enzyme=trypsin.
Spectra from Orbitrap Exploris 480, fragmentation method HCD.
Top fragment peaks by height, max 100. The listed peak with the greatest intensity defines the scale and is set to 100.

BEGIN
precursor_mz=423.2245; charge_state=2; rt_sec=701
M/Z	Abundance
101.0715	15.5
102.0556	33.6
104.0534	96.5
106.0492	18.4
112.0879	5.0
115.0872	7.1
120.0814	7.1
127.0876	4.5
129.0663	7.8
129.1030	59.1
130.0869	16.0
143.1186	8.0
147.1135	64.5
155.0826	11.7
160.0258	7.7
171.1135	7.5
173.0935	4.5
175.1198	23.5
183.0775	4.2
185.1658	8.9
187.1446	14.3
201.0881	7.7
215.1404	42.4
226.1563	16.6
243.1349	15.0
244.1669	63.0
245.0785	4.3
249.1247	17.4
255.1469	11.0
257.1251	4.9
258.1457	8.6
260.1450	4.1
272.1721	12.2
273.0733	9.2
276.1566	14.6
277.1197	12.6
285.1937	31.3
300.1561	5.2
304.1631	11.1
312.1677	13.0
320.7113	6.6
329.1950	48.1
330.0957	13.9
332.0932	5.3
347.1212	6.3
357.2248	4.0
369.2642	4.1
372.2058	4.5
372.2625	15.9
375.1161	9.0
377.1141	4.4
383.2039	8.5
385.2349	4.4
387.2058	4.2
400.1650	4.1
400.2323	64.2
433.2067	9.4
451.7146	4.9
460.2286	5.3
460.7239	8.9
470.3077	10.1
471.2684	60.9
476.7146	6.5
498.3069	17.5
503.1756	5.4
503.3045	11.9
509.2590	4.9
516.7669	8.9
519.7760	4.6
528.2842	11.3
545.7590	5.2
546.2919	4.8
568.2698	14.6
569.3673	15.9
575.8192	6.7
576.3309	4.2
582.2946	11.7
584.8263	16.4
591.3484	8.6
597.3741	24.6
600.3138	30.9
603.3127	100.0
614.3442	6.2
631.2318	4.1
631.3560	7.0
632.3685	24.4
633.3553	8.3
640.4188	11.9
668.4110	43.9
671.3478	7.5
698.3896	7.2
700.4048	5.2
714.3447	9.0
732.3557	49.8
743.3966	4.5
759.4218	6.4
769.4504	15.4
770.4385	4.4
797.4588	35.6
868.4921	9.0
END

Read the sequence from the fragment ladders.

For precursor m/z 423.2245 and charge 2+: neutral mass 844.434 Da.

Reading from the C-terminal end, the y series starts at water plus a proton (19.018):
y1 175.1198: +156.1020 = R
y2 304.1631: +129.0433 = E
y3 433.2067: +129.0436 = E
y4 546.2919: +113.0852 = L/I
y5 603.3127: +57.0208 = G
y6 732.3557: +129.0430 = E
Last y -> MH+ (whole peptide): 113.09 = L/I

b ions: N-terminus first, starting mass one proton (1.007):
b2 243.1349: +242.1276 = a gap that fits E + L/I, or K + N (order open)
b3 300.1561: +57.0212 = G

Assigned peptide LEGLEER, theoretical mass 844.429 Da. The steps do not tell L from I, so the letters chosen there are not shown by the ladders.

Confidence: very high, 99%
Peak annotations:
| m/z | ion |
|---|---|
| 175.1198 | y_1 |
| 304.1631 | y_2 |
| 433.2067 | y_3 |
| 546.2919 | y_4 |
| 603.3127 | y_5 |
| 732.3557 | y_6 |
| 243.1349 | b_2 |
| 300.1561 | b_3 |
| 528.2842 | y_4-H2O |
| 714.3447 | y_6-H2O |
| 215.1404 | a_2 |
| 102.0556 | imm(E) |
| 112.0879 | imm(R-NH3) |
Probable co-eluting peptide: VLREVAEAAGPR [z=3] - y_2 272.1721, y_3 329.1950, b_3 369.2642, y_4 400.2323, y_5 471.2684, b_4 498.3069, b_5 597.3741, y_6 600.3138, b_6 668.4110, y_7 671.3478, b_7 797.4588, b_8 868.4921